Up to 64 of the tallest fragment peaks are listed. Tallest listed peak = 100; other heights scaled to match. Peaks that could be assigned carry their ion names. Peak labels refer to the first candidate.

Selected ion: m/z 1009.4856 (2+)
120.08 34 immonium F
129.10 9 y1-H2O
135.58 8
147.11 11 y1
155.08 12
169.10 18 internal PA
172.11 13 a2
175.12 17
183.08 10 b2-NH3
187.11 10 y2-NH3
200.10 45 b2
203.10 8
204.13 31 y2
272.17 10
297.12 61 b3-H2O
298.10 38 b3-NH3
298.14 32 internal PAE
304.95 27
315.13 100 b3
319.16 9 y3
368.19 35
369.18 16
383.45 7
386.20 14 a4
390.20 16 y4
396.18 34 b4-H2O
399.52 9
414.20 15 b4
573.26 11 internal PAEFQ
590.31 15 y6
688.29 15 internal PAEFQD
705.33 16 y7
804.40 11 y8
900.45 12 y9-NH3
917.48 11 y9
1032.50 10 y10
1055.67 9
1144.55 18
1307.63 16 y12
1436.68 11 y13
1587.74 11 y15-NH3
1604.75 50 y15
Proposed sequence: QADVPAEFQDLVDSIADGK 99%
PTMs: none
Precursor mass error: -3.6 ppm
Intensity explained: 80%
Cleavages seen: 14 of 18
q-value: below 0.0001
Species: Mus musculus
Residues whose order the peaks leave open: Q1-A2, P5-A6, F8-Q9, S14-I15

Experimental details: Species sampled: Mus musculus. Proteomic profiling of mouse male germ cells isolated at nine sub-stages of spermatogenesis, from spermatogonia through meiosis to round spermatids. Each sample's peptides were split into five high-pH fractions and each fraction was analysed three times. Recorded for this sample: material: male germ cells; fraction: fraction 1. For digestion, trypsin was used. Spectra were acquired by HCD fragmentation; the instrument was Q Exactive HF.